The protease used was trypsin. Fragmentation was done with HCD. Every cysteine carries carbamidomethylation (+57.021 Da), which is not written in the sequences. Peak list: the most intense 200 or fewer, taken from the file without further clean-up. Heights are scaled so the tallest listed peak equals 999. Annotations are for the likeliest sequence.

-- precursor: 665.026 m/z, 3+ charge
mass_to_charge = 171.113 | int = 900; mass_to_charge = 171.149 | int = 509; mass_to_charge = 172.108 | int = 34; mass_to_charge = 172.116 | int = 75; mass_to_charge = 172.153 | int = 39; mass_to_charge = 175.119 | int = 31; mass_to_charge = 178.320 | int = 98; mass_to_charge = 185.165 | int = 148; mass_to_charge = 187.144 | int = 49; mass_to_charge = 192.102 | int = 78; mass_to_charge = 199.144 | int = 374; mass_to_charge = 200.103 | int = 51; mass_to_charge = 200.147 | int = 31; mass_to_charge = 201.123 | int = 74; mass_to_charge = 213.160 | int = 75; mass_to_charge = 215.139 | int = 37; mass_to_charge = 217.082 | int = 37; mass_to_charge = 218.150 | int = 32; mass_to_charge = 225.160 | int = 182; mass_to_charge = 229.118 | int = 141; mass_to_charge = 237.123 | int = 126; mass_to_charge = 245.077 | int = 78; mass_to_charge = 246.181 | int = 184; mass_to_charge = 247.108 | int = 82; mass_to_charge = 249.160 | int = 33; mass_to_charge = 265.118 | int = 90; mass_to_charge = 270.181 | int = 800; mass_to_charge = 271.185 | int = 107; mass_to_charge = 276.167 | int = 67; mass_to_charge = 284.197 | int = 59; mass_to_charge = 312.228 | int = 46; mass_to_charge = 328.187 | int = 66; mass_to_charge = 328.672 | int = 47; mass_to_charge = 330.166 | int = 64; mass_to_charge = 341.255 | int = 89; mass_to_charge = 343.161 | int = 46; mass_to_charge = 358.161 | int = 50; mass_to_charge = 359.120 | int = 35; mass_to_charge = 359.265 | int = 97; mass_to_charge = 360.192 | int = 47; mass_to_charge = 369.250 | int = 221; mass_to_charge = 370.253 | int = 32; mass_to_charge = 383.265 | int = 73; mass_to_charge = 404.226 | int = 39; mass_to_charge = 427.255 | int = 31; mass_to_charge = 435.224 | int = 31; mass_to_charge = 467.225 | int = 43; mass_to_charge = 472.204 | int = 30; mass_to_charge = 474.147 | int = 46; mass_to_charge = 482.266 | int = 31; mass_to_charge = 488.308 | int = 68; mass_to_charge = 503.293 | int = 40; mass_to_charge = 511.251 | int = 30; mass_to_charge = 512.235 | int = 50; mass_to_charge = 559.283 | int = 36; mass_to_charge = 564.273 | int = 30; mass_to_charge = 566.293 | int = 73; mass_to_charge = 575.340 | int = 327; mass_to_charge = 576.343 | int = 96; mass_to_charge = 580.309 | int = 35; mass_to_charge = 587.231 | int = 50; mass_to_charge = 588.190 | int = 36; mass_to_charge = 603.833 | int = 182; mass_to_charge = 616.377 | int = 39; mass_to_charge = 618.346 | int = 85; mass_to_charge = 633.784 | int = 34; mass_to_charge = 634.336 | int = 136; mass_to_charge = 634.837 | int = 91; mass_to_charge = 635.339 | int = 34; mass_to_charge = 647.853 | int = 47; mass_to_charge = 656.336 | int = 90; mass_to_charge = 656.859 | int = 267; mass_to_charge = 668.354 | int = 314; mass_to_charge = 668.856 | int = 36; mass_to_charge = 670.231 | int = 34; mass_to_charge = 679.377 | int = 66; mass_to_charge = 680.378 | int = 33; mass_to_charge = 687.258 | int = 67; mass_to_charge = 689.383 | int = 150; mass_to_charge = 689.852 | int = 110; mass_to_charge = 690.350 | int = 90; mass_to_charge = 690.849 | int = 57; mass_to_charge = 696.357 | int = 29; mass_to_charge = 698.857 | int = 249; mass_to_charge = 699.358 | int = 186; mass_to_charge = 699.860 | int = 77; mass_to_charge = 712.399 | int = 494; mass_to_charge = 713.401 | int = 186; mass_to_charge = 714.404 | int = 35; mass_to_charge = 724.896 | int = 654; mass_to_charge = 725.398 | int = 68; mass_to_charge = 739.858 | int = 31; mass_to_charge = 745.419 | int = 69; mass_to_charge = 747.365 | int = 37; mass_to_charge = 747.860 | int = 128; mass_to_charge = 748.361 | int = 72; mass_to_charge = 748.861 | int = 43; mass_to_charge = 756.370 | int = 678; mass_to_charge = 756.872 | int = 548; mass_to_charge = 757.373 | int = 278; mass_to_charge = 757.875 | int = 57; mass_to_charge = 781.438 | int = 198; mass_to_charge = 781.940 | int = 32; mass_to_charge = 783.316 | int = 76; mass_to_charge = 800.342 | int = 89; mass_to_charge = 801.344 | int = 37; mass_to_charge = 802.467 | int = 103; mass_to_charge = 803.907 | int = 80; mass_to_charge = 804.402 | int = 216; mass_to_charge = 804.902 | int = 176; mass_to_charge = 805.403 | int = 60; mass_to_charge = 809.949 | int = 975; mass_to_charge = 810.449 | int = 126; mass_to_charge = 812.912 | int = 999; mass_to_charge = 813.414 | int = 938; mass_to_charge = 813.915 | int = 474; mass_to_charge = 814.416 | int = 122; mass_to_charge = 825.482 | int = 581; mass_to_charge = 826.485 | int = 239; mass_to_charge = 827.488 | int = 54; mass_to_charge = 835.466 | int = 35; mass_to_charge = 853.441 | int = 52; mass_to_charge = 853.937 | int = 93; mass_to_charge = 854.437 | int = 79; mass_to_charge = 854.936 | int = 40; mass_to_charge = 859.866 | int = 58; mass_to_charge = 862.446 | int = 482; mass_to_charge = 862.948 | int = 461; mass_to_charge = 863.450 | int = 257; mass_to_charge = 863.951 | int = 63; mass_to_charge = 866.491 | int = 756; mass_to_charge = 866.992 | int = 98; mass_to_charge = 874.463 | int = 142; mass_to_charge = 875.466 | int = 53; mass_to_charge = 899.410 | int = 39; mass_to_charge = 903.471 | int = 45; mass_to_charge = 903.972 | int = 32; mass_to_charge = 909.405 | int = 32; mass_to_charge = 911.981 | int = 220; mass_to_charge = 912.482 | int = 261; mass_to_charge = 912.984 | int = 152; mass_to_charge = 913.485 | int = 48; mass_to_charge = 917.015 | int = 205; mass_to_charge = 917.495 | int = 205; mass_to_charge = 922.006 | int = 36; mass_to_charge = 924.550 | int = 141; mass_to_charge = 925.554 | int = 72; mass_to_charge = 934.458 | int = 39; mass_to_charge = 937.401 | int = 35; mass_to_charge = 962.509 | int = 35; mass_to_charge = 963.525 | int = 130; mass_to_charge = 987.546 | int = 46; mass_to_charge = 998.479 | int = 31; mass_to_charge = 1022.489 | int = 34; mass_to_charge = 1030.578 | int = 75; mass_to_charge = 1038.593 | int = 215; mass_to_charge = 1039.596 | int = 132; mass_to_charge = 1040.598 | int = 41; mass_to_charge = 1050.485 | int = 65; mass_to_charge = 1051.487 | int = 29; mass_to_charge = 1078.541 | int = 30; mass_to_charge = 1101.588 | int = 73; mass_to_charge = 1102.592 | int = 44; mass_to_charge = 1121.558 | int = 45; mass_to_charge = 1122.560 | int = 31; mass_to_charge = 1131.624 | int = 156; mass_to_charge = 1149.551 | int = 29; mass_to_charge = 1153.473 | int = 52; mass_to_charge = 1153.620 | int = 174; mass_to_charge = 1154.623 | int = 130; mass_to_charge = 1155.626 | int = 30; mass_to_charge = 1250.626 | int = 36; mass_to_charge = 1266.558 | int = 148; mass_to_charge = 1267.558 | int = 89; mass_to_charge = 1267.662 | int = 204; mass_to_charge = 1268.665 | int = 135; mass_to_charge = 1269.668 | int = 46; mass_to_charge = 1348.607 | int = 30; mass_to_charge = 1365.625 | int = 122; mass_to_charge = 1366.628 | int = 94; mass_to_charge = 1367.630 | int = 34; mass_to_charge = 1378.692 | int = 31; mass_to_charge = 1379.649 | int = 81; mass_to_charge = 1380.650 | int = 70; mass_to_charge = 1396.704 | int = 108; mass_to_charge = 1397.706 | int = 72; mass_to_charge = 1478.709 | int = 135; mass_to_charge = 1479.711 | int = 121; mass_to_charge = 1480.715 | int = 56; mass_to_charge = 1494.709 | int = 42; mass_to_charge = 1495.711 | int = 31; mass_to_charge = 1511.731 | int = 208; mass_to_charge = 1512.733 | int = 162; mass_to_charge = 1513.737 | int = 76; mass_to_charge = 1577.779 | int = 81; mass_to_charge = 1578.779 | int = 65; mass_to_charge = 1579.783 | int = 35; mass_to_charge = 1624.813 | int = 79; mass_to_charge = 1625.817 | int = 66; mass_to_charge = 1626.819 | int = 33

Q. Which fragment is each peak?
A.
  246.181 y2
  359.265 y3
  488.308 y4
  575.340 y5
  712.399 y6
  825.482 y7
  924.550 y8
  1038.593 y9
  1153.620 y10
  1267.662 y11
  634.336 y11(2+)
  1396.704 y12
  698.857 y12(2+)
  1511.731 y13
  756.370 y13(2+)
  1624.813 y14
  812.912 y14(2+)
  862.446 y15(2+)
  911.981 y16(2+)
  171.113 b2
  270.181 b3
  369.250 b4
  341.255 y3-18
  1250.626 y11-17
  1378.692 y12-18
  689.852 y12-18(2+)
  1494.709 y13-17
  747.365 y13-18(2+)
  747.860 y13-17(2+)
  803.907 y14-18(2+)
  804.402 y14-17(2+)
  853.441 y15-18(2+)
  853.937 y15-17(2+)
  903.471 y16-17(2+)
  171.149 internal-VV-28
  185.165 internal-VL-28
  199.144 internal-VV
  201.123 internal-LD-28
  213.160 internal-VL
  217.082 internal-SE
  229.118 internal-LD
  245.077 internal-DE
  312.228 internal-VVL
  328.187 internal-VLD
  330.166 internal-SEL
  358.161 internal-LDE
  359.120 internal-DEN
  427.255 internal-VVLD
  467.225 internal-LHSE
  472.204 internal-LDEN
  474.147 internal-DEND
  172.116 b2 M+1
  172.153 internal-VV-28 M+1
  200.147 internal-VV M+1
  271.185 b3 M+1
  370.253 b4 M+1
  576.343 y5 M+1
  634.837 y11(2+) M+1
  635.339 y11(2+) M+2
  690.350 y12-18(2+) M+1
  690.849 y12-18(2+) M+2
  699.358 y12(2+) M+1
  699.860 y12(2+) M+2
  713.401 y6 M+1
  714.404 y6 M+2
  748.361 y13-17(2+) M+1
  748.861 y13-17(2+) M+2
  756.872 y13(2+) M+1
  757.373 y13(2+) M+2
  757.875 y13(2+) M+3
  804.902 y14-17(2+) M+1
  805.403 y14-17(2+) M+2
  813.414 y14(2+) M+1
  813.915 y14(2+) M+2
  814.416 y14(2+) M+3
  826.485 y7 M+1
  827.488 y7 M+2
  854.437 y15-17(2+) M+1
  854.936 y15-17(2+) M+2
  862.948 y15(2+) M+1
  863.450 y15(2+) M+2
  863.951 y15(2+) M+3
  903.972 y16-17(2+) M+1
  912.482 y16(2+) M+1
  912.984 y16(2+) M+2
  913.485 y16(2+) M+3
  925.554 y8 M+1
  1039.596 y9 M+1
  1040.598 y9 M+2
  1154.623 y10 M+1
  1155.626 y10 M+2
  1268.665 y11 M+1
  1269.668 y11 M+2
  1397.706 y12 M+1
  1495.711 y13-17 M+1
  1512.733 y13 M+1
  1513.737 y13 M+2
  1625.817 y14 M+1
  1626.819 y14 M+2

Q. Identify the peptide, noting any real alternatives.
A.
#1 AVVVLDENDNVLHSELVK [0.99]

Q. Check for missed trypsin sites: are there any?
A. No.